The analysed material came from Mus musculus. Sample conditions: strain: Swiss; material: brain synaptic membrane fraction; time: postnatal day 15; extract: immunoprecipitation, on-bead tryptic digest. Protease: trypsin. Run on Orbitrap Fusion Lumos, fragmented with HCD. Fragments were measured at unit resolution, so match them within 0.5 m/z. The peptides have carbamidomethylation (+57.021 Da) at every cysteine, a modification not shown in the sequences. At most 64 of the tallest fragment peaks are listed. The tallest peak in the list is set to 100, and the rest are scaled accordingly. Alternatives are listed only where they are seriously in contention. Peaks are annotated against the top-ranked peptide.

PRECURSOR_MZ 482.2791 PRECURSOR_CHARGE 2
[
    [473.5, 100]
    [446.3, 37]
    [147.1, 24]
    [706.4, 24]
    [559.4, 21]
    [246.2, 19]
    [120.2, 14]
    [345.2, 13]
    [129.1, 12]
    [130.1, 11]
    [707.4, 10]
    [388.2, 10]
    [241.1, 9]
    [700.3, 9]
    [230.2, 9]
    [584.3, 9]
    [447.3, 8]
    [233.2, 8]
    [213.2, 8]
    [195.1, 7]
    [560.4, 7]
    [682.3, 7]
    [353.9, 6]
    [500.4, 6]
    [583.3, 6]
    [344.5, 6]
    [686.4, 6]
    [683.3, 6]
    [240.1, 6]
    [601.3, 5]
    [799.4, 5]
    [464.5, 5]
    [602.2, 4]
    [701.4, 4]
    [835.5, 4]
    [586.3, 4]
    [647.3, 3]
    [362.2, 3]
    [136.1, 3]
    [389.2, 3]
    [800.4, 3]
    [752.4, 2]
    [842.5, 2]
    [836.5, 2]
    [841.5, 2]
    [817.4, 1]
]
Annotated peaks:
147.1 y1 +K
246.2 y2 +V
345.2 y3 +V
446.3 y4 +T
559.4 y5 +L
706.4 y6 +F
353.9 y6^2+
835.5 y7 +E
129.1 y1-H2O
240.1 b2-H2O
241.1 b2-NH3
388.2 b3-NH3
500.4 b4-H2O
601.3 b5-H2O
700.3 b6-H2O
799.4 b7-H2O
230.2 a2
473.5 prec-H2O^2+
120.2 Imm-F
389.2 b3-NH3 13C
447.3 y4 13C
560.4 y5 13C
707.4 y6 13C
836.5 y7 13C
Sequence: QEFLTVVK
Match probability: 0.99
Modifications: none; Error: -0.0 ppm; Explained intensity: 77%; Bond coverage: 7 of 7; Source protein: Bridge-like lipid transfer protein family member 1 (Bltp1, A2AAE1); Protein positions: 2861-2868; Species: Mus musculus